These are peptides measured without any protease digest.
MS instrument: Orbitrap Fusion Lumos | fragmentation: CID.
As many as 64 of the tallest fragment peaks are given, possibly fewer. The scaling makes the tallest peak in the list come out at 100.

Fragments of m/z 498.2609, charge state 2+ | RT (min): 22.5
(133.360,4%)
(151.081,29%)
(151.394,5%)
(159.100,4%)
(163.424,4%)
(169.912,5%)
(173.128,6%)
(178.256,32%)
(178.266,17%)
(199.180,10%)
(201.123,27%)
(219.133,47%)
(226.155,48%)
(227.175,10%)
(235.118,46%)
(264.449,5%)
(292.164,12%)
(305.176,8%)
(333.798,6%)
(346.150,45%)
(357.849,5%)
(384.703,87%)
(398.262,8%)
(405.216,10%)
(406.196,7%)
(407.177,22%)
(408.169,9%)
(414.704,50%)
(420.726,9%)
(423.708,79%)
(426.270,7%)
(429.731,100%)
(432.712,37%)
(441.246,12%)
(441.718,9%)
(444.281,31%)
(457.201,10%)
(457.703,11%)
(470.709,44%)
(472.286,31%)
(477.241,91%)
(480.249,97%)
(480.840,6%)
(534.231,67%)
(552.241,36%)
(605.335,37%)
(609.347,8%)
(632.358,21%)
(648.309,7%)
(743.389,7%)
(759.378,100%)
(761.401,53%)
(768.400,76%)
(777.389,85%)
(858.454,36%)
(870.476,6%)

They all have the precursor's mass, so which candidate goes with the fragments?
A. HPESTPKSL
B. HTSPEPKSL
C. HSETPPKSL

Choice A (HPESTPKSL).

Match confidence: 99%
Peak assignments:
201.123,y2-H2O
219.133,y2
226.155,internal PK
235.118,b2
346.150,b3-H2O
420.726,y8-H2O²⁺
423.708,b8-H2O²⁺
426.270,y4-H2O
429.731,y8²⁺
432.712,b8²⁺
444.281,y4
534.231,b5-H2O
552.241,b5
632.358,y6
743.389,y7-H2O
759.378,b7-H2O
761.401,y7
777.389,b7
858.454,y8